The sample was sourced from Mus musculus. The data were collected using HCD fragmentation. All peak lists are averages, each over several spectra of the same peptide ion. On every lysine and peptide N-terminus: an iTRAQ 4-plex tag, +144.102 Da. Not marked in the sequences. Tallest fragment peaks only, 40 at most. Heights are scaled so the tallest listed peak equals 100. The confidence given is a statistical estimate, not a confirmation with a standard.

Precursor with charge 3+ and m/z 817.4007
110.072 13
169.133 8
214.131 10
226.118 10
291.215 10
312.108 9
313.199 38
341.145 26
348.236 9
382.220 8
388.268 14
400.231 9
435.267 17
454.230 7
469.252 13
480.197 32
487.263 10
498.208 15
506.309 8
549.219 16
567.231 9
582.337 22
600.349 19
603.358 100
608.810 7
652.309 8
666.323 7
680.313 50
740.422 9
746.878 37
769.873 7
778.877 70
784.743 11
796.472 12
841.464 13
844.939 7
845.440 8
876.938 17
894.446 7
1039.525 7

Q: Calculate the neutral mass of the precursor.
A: 2449.180 Da [(m/z − 1.00728) × 3].

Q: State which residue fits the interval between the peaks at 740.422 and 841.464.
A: A gap of 101.042 fits threonine (T), residue mass 101.048.

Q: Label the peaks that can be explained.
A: 291.22 is y(1) | 348.24 is y(2) | 435.27 is y(3) | 506.31 is y(4) | 603.36 is y(5) | 740.42 is y(6) | 841.46 is y(7) | 608.81 is y(10)^2+ | 666.32 is y(11)^2+ | 778.88 is y(13)^2+ | 876.94 is y(15)^2+ | 312.11 is b(1) | 498.21 is b(3) | 894.45 is b(7) | 1039.53 is y(9)-CH4SO | 746.88 is y(13)-CH4SO^2+ | 769.87 is y(13)-H2O^2+ | 844.94 is y(15)-CH4SO^2+ | 313.20 is b(2)-H3PO4 | 400.23 is b(3)-H3PO4 | 480.20 is b(3)-H2O | 487.26 is b(4)-H3PO4 | 567.23 is b(4)-H2O | 600.35 is b(5)-H3PO4 | 680.31 is b(5)-H2O | 796.47 is b(7)-H3PO4 | 784.74 is precursor-H3PO4^3+ | 226.12 is int PQ | 341.15 is int PQD | 454.23 is int PQDI | 110.07 is immonium H | 845.44 is y(15)-CH4SO^2+ 13C

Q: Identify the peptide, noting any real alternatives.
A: S(+79.97)VSSIPVPQDIM(+15.99)DTHPASGK (98%)

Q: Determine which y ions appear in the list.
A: y1, y2, y3, y4, y5, y6, y7, y10, y11, y13 and y15.

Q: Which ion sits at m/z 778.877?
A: m/z 778.877 corresponds to y(13)^2+, i.e. the last 13 residues (PQDIMDTHPASGK), charge 2+.